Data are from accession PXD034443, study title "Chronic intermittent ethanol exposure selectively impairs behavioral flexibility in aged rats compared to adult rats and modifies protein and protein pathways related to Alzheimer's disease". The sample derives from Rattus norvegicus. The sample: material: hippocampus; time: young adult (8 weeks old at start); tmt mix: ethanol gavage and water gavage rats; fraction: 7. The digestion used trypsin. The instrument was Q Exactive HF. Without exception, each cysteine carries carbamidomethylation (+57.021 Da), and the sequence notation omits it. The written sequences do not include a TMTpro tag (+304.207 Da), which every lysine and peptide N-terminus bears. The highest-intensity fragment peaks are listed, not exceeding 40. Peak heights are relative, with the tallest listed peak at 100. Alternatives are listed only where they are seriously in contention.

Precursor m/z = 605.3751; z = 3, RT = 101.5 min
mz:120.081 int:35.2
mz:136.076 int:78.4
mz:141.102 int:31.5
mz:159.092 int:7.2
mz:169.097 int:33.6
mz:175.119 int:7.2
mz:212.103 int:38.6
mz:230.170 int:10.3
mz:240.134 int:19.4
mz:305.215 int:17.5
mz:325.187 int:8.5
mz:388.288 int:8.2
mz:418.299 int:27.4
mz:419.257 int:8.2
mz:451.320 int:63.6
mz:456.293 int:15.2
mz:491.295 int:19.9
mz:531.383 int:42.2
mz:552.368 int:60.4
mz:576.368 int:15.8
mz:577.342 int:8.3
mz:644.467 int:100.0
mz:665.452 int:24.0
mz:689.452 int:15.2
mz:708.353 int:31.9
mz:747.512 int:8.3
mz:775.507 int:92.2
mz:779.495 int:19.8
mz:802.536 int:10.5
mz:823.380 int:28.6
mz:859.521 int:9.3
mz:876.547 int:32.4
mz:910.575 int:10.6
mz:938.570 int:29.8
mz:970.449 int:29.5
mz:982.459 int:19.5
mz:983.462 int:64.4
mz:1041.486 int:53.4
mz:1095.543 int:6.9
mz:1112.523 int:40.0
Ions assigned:
451.320	y1 +K
552.368	y2 +T
665.452	y3 +L
779.495	y4 +N
876.547	y5 +P
418.299	b1 +L
531.383	b2 +L
644.467	b3 +L
775.507	b4 +M
938.570	b5 +Y
859.521	y5-NH3
747.512	a4
910.575	a5
212.103	internal PN
325.187	internal PNL
136.076	Y immonium
305.215	whole tag
Best candidate: LLLMYPNLTK (99%)
Calculated monoisotopic mass: 1813.1033 Da; Precursor error: +0.1 ppm; Cleavages seen: 9 of 9; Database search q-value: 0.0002; From protein: Transmembrane protein 214 (Tmem214, A1L1L2); Order taken from the database: none